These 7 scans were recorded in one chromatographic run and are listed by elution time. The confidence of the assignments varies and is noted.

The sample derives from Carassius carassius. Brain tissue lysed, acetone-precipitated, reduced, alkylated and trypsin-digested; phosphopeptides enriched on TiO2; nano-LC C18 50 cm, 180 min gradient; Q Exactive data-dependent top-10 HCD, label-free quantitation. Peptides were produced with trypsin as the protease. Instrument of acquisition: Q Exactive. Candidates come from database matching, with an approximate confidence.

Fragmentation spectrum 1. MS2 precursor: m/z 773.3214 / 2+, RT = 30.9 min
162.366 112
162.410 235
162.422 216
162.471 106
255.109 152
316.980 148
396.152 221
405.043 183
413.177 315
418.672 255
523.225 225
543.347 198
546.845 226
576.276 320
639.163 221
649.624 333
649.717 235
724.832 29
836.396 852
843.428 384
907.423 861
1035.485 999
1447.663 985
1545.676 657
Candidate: TGS(ph)NAQAM(ox)LNDTAR
Estimated probability: 50%
Other possibilities: T(ph)GSNAQAM(ox)LNDTAR (confidence 40%)
The site of the modification is ambiguous.
Explained peaks, taking the likeliest candidate: y9 (1035.485), y8 (907.423), y7 (836.396), y8-CH4SO (843.428), y5 (576.276), b5-H3PO4 (413.177)

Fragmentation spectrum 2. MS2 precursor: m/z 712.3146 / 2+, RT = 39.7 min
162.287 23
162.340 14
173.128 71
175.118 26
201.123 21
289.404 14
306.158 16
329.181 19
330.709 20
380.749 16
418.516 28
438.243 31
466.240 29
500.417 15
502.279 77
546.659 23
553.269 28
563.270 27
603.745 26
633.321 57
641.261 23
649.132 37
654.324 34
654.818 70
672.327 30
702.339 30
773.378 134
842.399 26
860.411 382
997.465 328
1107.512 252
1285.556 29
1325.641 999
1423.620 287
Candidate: SIQHSAS(ph)MPVMR
Estimated probability: 99%
Explained peaks: y8-H3PO4 (860.411), y9-H3PO4 (997.465), parent (1423.620), y7-H3PO4 (773.378), y4 (502.279), a2 (173.128), y5 (633.321), a4 (438.243), y6-H3PO4 (702.339), b4 (466.240), b5 (553.269), y10-H3PO4++ (563.270), y10-NH3++ (603.745), y1 (175.118), b2 (201.123), b3 (329.181), y2 (306.158)

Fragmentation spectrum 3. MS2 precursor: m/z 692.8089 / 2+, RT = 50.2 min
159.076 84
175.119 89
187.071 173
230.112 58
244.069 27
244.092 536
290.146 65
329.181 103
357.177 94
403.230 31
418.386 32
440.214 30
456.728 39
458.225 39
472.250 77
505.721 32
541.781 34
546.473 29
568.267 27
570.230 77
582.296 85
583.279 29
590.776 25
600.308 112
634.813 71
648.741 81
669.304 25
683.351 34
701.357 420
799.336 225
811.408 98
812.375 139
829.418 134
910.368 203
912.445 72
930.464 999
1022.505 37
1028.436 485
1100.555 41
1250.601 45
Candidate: DAGLTQTQS(ph)LDR
Estimated probability: 99%
Explained peaks: y8-H3PO4 (930.464), b3 (244.092), y8 (1028.436), y6-H3PO4 (701.357), y6 (799.336), y7-NH3 (910.368), b2 (187.071), y7-H3PO4 (829.418), y5-H3PO4 (600.308), a4 (329.181), b4 (357.177), y1 (175.119), a2 (159.076), y4-H3PO4 (472.250), y4 (570.230), y2 (290.146), internal-TQ (230.112), b5 (458.225), y8-H2O++ (505.721), y3 (403.230), b5-H2O (440.214), b6-H2O (568.267), y10-H2O++ (590.776)

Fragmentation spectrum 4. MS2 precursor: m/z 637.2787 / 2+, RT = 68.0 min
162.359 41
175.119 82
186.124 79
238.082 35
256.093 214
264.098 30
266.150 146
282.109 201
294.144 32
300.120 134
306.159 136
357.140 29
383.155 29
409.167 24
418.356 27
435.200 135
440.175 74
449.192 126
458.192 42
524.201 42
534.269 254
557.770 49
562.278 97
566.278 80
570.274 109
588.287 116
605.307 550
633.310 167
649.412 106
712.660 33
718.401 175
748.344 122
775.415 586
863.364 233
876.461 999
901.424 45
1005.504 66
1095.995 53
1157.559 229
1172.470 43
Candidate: S(ph)TETGLAVEMR
Estimated probability: 35%
Other possibilities: S(ph)TETGIAVEMR (confidence 35%); ST(ph)ETGLAVEMR (confidence 25%)
Explained peaks, taking the likeliest candidate: y8 (876.461), y7 (775.415), y5 (605.307), y4 (534.269), y6 (718.401), y2 (306.159), y3 (435.200), b3-H3PO4 (300.120), parent-H3PO4++ (588.287), y1 (175.119), y9 (1005.504), b5-H3PO4 (458.192)

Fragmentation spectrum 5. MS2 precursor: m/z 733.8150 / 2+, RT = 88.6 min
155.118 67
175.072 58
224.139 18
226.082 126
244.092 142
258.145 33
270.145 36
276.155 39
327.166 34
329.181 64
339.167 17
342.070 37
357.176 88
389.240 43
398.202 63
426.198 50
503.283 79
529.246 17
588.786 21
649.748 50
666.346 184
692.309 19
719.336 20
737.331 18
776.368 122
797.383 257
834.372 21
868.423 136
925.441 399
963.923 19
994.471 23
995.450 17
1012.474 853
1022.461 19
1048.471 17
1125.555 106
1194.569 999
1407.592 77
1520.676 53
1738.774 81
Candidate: SSS(ph)ISGAMYNLEK
Estimated probability: 90%
Other possibilities: SS(ph)SISGAMYNLEK (confidence 5%)
The site of the modification is ambiguous.
Explained peaks, taking the likeliest candidate: y11-H3PO4 (1194.569), y9 (1012.474), y8 (925.441), y6 (797.383), y5 (666.346), b3-H3PO4 (244.092), y7 (868.423), y10 (1125.555), b4-H3PO4 (357.176), y4 (503.283), internal-ISGA (329.181), b2 (175.072), y7-NH3++ (426.198), y3 (389.240), y2 (276.155), b3 (342.070), y2-H2O (258.145), y9-H2O (994.471), y9-NH3 (995.450)

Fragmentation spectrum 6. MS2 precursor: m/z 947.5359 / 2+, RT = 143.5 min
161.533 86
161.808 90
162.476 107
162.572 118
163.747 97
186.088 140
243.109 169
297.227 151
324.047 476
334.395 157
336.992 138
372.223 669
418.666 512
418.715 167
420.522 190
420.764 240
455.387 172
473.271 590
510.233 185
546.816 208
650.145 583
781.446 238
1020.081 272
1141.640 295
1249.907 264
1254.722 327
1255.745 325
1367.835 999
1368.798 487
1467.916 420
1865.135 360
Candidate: GQNQVIIEELAILTPQK
Estimated probability: 90%
Explained peaks: y12 (1367.835), y3 (372.223), y4 (473.271), y11 (1254.722), y10 (1141.640), b5-NH3 (510.233), b2 (186.088)

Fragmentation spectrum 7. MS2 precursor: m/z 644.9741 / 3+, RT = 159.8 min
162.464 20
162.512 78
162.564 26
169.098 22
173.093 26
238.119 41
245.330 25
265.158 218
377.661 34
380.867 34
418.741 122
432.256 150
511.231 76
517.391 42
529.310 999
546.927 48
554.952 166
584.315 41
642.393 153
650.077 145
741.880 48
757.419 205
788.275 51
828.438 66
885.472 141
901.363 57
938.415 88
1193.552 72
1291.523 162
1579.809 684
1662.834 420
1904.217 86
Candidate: KGT(ph)LLIDS(ph)STDIPAVSR
Estimated probability: 35%
Other possibilities: KGTLLIDS(ph)S(ph)TIDPAVSR (confidence 15%); KGTLLIDS(ph)ST(ph)IDPAVSR (confidence 5%); KGT(ph)LLIDS(ph)STIDPAVSR (confidence 5%)
Explained peaks, taking the likeliest candidate: y5 (529.310), y5++ (265.158), y7 (757.419), b11 (1291.523), y6 (642.393), y4 (432.256), b11-H3PO4 (1193.552), b2-NH3 (169.098)